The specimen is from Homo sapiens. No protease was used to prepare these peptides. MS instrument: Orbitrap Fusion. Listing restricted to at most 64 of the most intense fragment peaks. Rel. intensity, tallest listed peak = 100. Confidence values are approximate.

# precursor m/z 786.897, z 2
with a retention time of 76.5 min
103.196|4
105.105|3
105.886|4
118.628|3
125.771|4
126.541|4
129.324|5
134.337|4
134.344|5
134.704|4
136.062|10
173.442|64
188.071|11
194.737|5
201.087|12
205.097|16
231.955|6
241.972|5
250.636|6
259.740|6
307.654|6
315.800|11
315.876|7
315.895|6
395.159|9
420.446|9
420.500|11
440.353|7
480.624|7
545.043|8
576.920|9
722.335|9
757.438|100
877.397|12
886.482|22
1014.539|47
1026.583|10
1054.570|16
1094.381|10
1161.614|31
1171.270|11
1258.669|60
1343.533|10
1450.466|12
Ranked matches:
  AENPFQEPRTVVW (confidence 0.99)
Theoretical neutral mass: 1571.7732 Da | Bonds covered: 7 of 12 | Protein's organism: Homo sapiens
Fragment assignments: 201.087 (b2), 205.097 (y1), 395.159 (b4-NH3), 757.438 (y6), 886.482 (y7), 1014.539 (y8), 1161.614 (y9), 1258.669 (y10)